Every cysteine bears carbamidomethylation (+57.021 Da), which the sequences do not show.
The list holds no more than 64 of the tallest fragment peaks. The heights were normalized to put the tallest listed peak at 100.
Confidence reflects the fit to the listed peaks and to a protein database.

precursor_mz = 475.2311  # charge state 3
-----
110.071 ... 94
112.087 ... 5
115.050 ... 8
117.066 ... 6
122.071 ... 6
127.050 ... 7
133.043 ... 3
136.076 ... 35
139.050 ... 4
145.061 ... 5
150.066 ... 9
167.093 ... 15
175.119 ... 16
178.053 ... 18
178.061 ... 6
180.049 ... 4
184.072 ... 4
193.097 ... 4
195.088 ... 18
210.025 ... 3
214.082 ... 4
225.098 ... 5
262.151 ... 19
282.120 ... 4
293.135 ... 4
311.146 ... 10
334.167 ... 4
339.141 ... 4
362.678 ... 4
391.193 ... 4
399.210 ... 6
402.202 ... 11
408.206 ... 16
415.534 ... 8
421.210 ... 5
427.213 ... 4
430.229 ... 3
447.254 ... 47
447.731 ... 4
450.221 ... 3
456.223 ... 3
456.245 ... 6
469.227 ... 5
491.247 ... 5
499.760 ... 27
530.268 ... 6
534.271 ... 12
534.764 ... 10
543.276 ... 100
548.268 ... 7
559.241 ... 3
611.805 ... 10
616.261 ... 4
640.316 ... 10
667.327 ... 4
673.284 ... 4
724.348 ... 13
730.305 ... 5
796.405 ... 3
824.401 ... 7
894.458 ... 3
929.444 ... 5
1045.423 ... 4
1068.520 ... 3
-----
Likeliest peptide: GSGHSSGLGHRESR [0.99]
Precursor mass error: +0.2 ppm
Matched intensity: 67%
Organism: Homo sapiens
Termini: one end was not made by the enzyme
Annotation:
-----
110.071 ... 94 "imm H"
112.087 ... 5 "imm R-NH3"
115.050 ... 8 "unassigned"
117.066 ... 6 "a2"
122.071 ... 6 "unassigned"
127.050 ... 7 "b2-H2O"
133.043 ... 3 "unassigned"
136.076 ... 35 "unassigned"
139.050 ... 4 "unassigned"
145.061 ... 5 "b2"
150.066 ... 9 "unassigned"
167.093 ... 15 "int(GH-CO)"
175.119 ... 16 "y1"
178.053 ... 18 "unassigned"
178.061 ... 6 "unassigned"
180.049 ... 4 "unassigned"
184.072 ... 4 "b3-H2O"
193.097 ... 4 "unassigned"
195.088 ... 18 "int(GH)"
210.025 ... 3 "unassigned"
214.082 ... 4 "unassigned"
225.098 ... 5 "int(HS)"
262.151 ... 19 "y2"
282.120 ... 4 "int(SGH)"
293.135 ... 4 "unassigned"
311.146 ... 10 "a4"
334.167 ... 4 "y5-NH3^2"
339.141 ... 4 "b4"
362.678 ... 4 "y6-NH3^2"
391.193 ... 4 "y3"
399.210 ... 6 "unassigned"
402.202 ... 11 "unassigned"
408.206 ... 16 "y11^3"
415.534 ... 8 "unassigned"
421.210 ... 5 "unassigned"
427.213 ... 4 "y12^3"
430.229 ... 3 "unassigned"
447.254 ... 47 "unassigned"
447.731 ... 4 "y8-NH3^2"
450.221 ... 3 "unassigned"
456.223 ... 3 "y13^3"
456.245 ... 6 "y8^2"
469.227 ... 5 "p-H2O^3"
491.247 ... 5 "y9-NH3^2"
499.760 ... 27 "y9^2"
530.268 ... 6 "y4-NH3"
534.271 ... 12 "y10-H2O^2"
534.764 ... 10 "y10-NH3^2"
543.276 ... 100 "y10^2"
548.268 ... 7 "unassigned"
559.241 ... 3 "unassigned"
611.805 ... 10 "y11^2"
616.261 ... 4 "unassigned"
640.316 ... 10 "y12^2"
667.327 ... 4 "y5-NH3"
673.284 ... 4 "unassigned"
724.348 ... 13 "y6-NH3"
730.305 ... 5 "unassigned"
796.405 ... 3 "unassigned"
824.401 ... 7 "unassigned"
894.458 ... 3 "y8-NH3"
929.444 ... 5 "unassigned"
1045.423 ... 4 "unassigned"
1068.520 ... 3 "y10-NH3"
-----

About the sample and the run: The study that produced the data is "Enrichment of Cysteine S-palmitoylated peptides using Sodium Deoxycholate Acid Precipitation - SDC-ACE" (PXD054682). Species listed for the study: Acyrthosiphon pisum and Mus musculus. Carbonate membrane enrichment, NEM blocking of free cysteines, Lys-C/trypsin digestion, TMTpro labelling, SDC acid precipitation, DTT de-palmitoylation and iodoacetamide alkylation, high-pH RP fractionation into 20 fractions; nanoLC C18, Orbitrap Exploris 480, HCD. Digestion of the proteins employed trypsin. Fragmentation | HCD.